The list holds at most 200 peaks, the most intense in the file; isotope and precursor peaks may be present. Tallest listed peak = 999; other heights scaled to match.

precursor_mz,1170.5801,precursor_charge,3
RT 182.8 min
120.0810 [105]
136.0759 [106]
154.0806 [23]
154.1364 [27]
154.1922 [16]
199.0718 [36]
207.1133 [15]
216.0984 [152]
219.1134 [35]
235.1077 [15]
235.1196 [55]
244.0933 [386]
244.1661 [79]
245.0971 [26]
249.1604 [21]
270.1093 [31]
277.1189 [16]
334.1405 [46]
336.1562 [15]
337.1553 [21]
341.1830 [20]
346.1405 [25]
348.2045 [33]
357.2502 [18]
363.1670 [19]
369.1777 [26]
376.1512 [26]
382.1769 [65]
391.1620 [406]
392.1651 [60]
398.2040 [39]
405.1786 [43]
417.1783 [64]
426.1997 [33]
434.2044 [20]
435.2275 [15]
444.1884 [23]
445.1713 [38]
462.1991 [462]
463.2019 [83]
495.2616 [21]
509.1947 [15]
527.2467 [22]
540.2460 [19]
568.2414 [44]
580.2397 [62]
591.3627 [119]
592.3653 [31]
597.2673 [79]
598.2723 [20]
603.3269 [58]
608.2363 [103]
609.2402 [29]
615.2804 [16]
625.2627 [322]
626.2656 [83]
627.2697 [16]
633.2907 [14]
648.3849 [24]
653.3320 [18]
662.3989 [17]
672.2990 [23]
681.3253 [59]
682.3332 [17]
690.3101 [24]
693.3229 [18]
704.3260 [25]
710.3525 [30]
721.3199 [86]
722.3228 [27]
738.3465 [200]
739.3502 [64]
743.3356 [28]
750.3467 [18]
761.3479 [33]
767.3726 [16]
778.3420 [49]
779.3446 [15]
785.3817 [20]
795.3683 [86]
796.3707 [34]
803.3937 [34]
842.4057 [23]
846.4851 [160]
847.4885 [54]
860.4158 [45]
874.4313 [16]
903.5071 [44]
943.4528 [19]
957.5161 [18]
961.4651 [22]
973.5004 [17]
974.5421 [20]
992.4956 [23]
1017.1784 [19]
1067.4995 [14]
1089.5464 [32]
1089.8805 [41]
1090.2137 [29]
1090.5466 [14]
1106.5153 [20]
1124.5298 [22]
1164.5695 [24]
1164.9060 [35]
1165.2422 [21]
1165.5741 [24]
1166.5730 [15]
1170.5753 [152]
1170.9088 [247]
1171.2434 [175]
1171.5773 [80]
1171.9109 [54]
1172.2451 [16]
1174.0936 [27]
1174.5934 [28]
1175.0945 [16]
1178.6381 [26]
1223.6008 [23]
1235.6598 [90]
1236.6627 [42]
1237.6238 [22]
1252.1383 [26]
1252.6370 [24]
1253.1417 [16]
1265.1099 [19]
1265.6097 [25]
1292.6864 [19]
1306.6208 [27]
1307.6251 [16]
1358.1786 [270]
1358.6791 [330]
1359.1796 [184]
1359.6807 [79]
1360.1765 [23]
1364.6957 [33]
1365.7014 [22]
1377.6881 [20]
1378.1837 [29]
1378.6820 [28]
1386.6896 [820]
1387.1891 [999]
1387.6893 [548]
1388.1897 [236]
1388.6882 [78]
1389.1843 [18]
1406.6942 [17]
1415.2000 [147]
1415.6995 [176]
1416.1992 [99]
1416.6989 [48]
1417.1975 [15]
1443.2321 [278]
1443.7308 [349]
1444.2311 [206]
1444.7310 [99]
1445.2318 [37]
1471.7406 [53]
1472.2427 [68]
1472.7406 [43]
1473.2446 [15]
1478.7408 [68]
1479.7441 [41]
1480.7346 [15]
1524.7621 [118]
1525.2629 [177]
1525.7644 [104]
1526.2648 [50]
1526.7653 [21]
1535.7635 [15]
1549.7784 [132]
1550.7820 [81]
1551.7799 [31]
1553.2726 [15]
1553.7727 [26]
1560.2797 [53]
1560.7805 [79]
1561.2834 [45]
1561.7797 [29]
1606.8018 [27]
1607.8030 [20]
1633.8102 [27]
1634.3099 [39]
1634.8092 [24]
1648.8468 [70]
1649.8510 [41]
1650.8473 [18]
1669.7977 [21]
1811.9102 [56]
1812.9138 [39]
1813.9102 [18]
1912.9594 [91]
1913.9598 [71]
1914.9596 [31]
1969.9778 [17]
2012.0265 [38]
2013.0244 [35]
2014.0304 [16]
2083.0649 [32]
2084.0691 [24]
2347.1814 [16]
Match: (cam)-GEFAYIGPDGVTYAVTYVANEGGFQPSAPHIPK
Probability correct: 70%
Measured neutral mass: 3508.718 Da
Peak labels: F immonium = 120.0810 | Y immonium = 136.0759 | int(AY-28) = 207.1133 | a2 = 216.0984 | int(FA) = 219.1134 | int(AY) = 235.1077 | int(PH) = 235.1196 | b2 = 244.0933 | y2 = 244.1661 | b2 iso1 = 245.0971 | int(GPD) = 270.1093 | int(EF) = 277.1189 | int(TYA) = 336.1562 | int(PHI) = 348.2045 | y3 = 357.2502 | a3 = 363.1670 | int(PDGV) = 369.1777 | int(FAY) = 382.1769 | b3 = 391.1620 | b3 iso1 = 392.1651 | a4 = 434.2044 | int(VTYA) = 435.2275 | b4-18 = 444.1884 | b4 = 462.1991 | b4 iso1 = 463.2019 | int(FAYI) = 495.2616 | y5 = 591.3627 | y5 iso1 = 592.3653 | a5 = 597.2673 | a5 iso1 = 598.2723 | int(PSAPHI) = 603.3269 | b5 = 625.2627 | b5 iso1 = 626.2656 | b5 iso2 = 627.2697 | int(PDGVTY) = 633.2907 | y6 = 662.3989 | a6 = 710.3525 | b6 = 738.3465 | b6 iso1 = 739.3502 | a7 = 767.3726 | b7 = 795.3683 | b7 iso1 = 796.3707 | y8 = 846.4851 | y8 iso1 = 847.4885 | y9-17 = 957.5161 | y9 = 974.5421 | y31^3 = 1089.5464 | y31^3 iso1 = 1089.8805 | y31^3 iso2 = 1090.2137 | y31^3 iso3 = 1090.5466 | precursor-18^3 = 1164.5695 | precursor-18^3 iso1 = 1164.9060 | precursor-18^3 iso2 = 1165.2422 | precursor-18^3 iso3 = 1165.5741 | precursor^3 = 1170.5753 | precursor^3 iso1 = 1170.9088 | precursor^3 iso2 = 1171.2434 | precursor^3 iso3 = 1171.5773 | y22^2 = 1174.0936 | y22^2 iso1 = 1174.5934 | y22^2 iso2 = 1175.0945 | y11 = 1178.6381 | y12 = 1235.6598 | y12 iso1 = 1236.6627 | y24^2 = 1252.1383 | y24^2 iso1 = 1252.6370 | y24^2 iso2 = 1253.1417 | y26^2 = 1358.1786 | y26^2 iso1 = 1358.6791 | y26^2 iso2 = 1359.1796 | y26^2 iso3 = 1359.6807 | y13 = 1364.6957 | y13 iso1 = 1365.7014 | y27-18^2 = 1377.6881 | y27-18^2 iso1 = 1378.1837 | y27-18^2 iso2 = 1378.6820 | y27^2 = 1386.6896 | y27^2 iso1 = 1387.1891 | y27^2 iso2 = 1387.6893 | y27^2 iso3 = 1388.1897 | y28^2 = 1443.2321 | y28^2 iso1 = 1443.7308 | y28^2 iso2 = 1444.2311 | y28^2 iso3 = 1444.7310 | y14 = 1478.7408 | y14 iso1 = 1479.7441 | y29^2 = 1524.7621 | y29^2 iso1 = 1525.2629 | y29^2 iso2 = 1525.7644 | y29^2 iso3 = 1526.2648 | y15 = 1549.7784 | y15 iso1 = 1550.7820 | y15 iso2 = 1551.7799 | y30^2 = 1560.2797 | y30^2 iso1 = 1560.7805 | y30^2 iso2 = 1561.2834 | y30^2 iso3 = 1561.7797 | y31^2 = 1633.8102 | y31^2 iso1 = 1634.3099 | y31^2 iso2 = 1634.8092 | y16 = 1648.8468 | y16 iso1 = 1649.8510 | y16 iso2 = 1650.8473 | y17 = 1811.9102 | y17 iso1 = 1812.9138 | y17 iso2 = 1813.9102 | y18 = 1912.9594 | y18 iso1 = 1913.9598 | y18 iso2 = 1914.9596 | y19 = 2012.0265 | y19 iso1 = 2013.0244 | y19 iso2 = 2014.0304 | y20 = 2083.0649 | y20 iso1 = 2084.0691 | y22 = 2347.1814

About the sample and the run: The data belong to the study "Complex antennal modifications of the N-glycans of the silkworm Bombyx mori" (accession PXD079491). The sample derives from Bombyx mori. Recorded for this sample: extract: HILIC glycopeptide enrichment, trypsin in-solution digest. The protease here was trypsin. Measured on Q Exactive HF (HCD).